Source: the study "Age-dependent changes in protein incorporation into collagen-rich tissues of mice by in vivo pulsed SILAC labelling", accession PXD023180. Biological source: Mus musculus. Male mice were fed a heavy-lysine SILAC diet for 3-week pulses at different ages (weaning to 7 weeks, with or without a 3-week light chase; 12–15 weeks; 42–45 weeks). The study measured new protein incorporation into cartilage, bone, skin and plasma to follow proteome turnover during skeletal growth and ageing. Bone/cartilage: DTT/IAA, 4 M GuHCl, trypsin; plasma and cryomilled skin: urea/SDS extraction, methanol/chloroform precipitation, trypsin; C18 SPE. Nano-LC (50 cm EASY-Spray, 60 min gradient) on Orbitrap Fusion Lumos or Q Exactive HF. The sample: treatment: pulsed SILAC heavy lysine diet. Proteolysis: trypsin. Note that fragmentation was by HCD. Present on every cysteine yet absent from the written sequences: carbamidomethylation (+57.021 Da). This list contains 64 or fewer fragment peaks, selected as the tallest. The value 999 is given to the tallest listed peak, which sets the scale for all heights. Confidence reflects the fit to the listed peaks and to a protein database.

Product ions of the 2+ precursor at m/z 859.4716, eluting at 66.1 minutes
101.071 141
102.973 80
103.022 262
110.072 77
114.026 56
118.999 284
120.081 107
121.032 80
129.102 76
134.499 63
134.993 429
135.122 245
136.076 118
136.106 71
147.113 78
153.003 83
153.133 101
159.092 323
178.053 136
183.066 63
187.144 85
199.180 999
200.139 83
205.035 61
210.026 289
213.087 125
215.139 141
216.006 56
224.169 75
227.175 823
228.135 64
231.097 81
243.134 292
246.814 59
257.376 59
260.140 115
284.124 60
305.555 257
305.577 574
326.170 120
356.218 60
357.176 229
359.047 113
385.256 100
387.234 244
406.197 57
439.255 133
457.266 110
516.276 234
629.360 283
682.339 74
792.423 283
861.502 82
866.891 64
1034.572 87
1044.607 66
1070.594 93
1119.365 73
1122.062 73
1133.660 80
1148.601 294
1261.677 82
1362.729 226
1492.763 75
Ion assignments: 153.133 y1 +K(+6.02), 224.169 y2 +A, 387.234 y3 +Y, 516.276 y4 +E, 629.360 y5 +L, 792.423 y6 +Y, 1148.601 y9 +DQL, 1261.677 y10 +I, 1362.729 y11 +T, 227.175 b2 +LL, 356.218 b3 +E, 457.266 b4 +T, 135.122 y1-H2O, 136.106 y1-NH3, 439.255 b4-H2O, 199.180 a2, 357.176 internal-IDQ, 406.197 internal-YLE, 101.071 immonium Q, 136.076 immonium Y
Best match: LLETIDQLYLEYAK(+6.02), 99%
Calculated monoisotopic mass: 1716.9281 Da
Precursor mass error: +0.3 ppm
Backbone bonds with an ion: 10 of 13
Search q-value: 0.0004
Protein: Alpha-actinin-1 (Actn1, Q7TPR4)
Location: 503-516
Species: Mus musculus
Neutral mass: 1716.929 Da
Residues the ladder does not order: D6-L8